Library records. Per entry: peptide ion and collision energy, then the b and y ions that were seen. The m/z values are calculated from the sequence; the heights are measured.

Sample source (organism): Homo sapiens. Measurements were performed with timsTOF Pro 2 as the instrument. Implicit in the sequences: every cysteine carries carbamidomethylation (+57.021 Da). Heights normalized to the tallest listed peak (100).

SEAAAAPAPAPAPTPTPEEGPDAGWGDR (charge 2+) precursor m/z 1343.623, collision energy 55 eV
347.167 72.4 y3
359.156 49.4 b4
430.193 100.0 b5
501.230 74.4 b6
598.283 77.6 b7
669.320 56.4 b8
837.410 81.4 b10
930.406 35.3 y9
1005.500 63.5 b12
1584.693 23.1 y15

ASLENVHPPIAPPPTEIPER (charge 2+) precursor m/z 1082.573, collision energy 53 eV
401.203 72.5 b4
515.246 66.2 b5
614.314 70.1 b6
751.373 66.2 b7
945.479 97.7 b9
1035.547 44.1 y9
1129.600 7.1 b11
1413.774 100.0 y13

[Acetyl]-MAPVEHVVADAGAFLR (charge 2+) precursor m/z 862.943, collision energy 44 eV
245.095 66.5 b2
342.148 60.2 b3
707.318 68.6 b6
749.394 60.2 y7
820.431 36.4 y8
905.455 39.2 b8
919.500 97.9 y9
1018.568 81.8 y10
1155.627 47.6 y11
1162.556 100.0 b11
1284.670 36.4 y12
1383.738 45.5 y13
1437.683 30.1 b14

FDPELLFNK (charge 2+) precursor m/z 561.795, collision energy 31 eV
261.156 60.6 y2
263.103 48.4 b2
360.155 33.9 b3
408.224 44.1 y3
521.308 100.0 y4
602.282 36.2 b5
634.392 63.0 y5
715.366 11.8 b6
763.435 37.8 y6
860.488 40.9 y7
975.515 37.0 y8

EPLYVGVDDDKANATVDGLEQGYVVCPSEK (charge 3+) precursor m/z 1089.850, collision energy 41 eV
460.240 100.0 y4
503.250 26.9 b4
602.318 47.2 b5
620.271 24.5 y5
659.340 24.1 b6
719.339 38.2 y6
818.408 25.5 y7
844.412 59.4 b16^2+
873.435 22.6 b8
901.926 44.8 b17^2+
981.471 77.3 y8
1038.492 5.7 y9
1115.529 42.0 b21^2+
1166.551 59.4 y10
1302.621 53.3 b12
1333.616 22.6 y25^2+
1383.150 57.1 y26^2+
1465.699 49.0 y13

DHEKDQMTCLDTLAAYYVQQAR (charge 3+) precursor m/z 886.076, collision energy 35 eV
374.215 36.4 y3
502.273 43.0 y4
601.342 77.5 y5
625.258 70.8 b5
629.763 60.9 b10^2+
687.277 100.0 b11^2+
737.800 79.5 b12^2+
753.316 38.4 b6
764.405 69.5 y6
794.343 53.0 b13^2+
829.861 62.9 b14^2+
865.380 60.3 b15^2+
884.357 29.8 b7
886.935 44.4 y15^2+
927.468 52.3 y7
946.911 45.7 b16^2+
985.404 53.0 b8
998.505 49.0 y8
1069.542 31.1 y9
1145.435 35.1 b9
1182.627 75.5 y10

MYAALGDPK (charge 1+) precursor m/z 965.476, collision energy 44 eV
416.214 87.4 y4
437.185 67.6 b4
600.335 100.0 y6
671.372 56.7 y7
722.318 72.9 b7

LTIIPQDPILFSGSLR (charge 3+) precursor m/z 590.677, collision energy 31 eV
519.289 71.4 y5
666.357 100.0 y6
779.441 81.5 y7
878.498 69.7 b8
1104.605 95.0 y10
1104.666 35.3 b10

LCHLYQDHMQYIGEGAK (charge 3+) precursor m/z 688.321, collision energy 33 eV
274.122 98.0 b2
404.214 51.0 y4
411.181 51.0 b3
461.235 84.6 y5
524.265 37.6 b4
534.240 77.2 b8^2+
574.320 61.1 y6
599.760 39.6 b9^2+
624.788 49.0 y11^2+
663.790 100.0 b10^2+
687.328 57.7 b5
688.817 40.9 y12^2+
737.383 86.6 y7
745.321 75.1 b11^2+
770.348 85.9 y13^2+
815.387 55.7 b6
865.441 62.4 y8
895.420 56.4 y15^2+
930.414 47.0 b7
996.482 29.5 y9
1326.572 55.0 b10

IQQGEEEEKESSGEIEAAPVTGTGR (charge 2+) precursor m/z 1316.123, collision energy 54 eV
556.273 100.0 b5
687.378 56.4 y7
829.453 56.4 y9
958.495 87.3 y10
1071.579 79.8 y11

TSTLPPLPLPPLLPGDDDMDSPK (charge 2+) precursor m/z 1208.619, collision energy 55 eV
446.225 50.0 y4
692.292 53.2 y6
710.408 100.0 b7
807.319 51.9 y7
807.461 66.7 b8
920.545 39.1 b9
922.346 93.0 y8
1076.420 34.6 y10
1189.504 29.5 y11

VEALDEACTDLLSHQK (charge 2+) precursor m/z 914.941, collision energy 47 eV
275.171 92.6 y2
412.230 87.4 y3
413.239 47.4 b4
499.262 100.0 y4
528.266 57.8 b5
612.346 77.1 y5
657.309 54.8 b6
840.457 29.6 y7
888.377 45.9 b8
941.505 38.5 y8
1101.536 43.0 y9
1172.573 28.9 y10
1301.615 38.5 y11
1330.620 34.8 b12
1416.642 36.3 y12
1417.651 37.8 b13